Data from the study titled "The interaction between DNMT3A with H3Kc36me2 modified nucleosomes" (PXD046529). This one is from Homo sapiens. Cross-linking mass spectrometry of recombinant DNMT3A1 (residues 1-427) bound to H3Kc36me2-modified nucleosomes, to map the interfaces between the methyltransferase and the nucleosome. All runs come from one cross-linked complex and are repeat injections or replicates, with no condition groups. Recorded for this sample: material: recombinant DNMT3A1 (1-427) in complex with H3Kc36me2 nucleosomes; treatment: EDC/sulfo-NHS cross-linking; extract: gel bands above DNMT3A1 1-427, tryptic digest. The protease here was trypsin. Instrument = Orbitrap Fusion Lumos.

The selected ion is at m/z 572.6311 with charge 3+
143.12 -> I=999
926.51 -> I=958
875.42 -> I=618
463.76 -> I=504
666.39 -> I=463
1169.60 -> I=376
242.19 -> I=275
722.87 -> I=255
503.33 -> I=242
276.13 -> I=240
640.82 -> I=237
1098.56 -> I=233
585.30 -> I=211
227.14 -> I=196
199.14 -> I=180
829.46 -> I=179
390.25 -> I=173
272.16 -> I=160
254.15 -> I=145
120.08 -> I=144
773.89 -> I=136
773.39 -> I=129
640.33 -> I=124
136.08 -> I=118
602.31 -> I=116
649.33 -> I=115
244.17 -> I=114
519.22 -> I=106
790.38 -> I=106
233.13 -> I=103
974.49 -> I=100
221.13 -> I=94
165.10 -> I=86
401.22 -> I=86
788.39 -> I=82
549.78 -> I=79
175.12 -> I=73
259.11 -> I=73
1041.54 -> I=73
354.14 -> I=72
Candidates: {"(+57.02)-LTFQAGDPYYISKR": "probable"}
Modified residues: carbamidomethylation on the N-terminus
Calculated monoisotopic mass: 1714.8679 Da
Precursor mass error: +2.1 ppm
Intensity explained: 76%
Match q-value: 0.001
Protein: DNA (cytosine-5)-methyltransferase 3A (DNMT3A, Q9Y6K1)
Protein positions: 188-201
Organism: Homo sapiens
Peak labels: imm F (120.08), imm Y (136.08), a1 (143.12), y1 (175.12), a2 (244.17), b2-H2O (254.15), b2 (272.16), internal-FQ (276.13), y3 (390.25), b3-H2O (401.22), y7++ (463.76), y4 (503.33), y9++ (549.78), y10++ (585.30), y11-H2O++ (640.33), y11-NH3++ (640.82), y11++ (649.33), y5 (666.39), y12++ (722.87), y13++ (773.39), y13++ isotope (773.89), b7 (790.38), y6 (829.46), y7 (926.51), y8 (1041.54), y9 (1098.56), y10 (1169.60)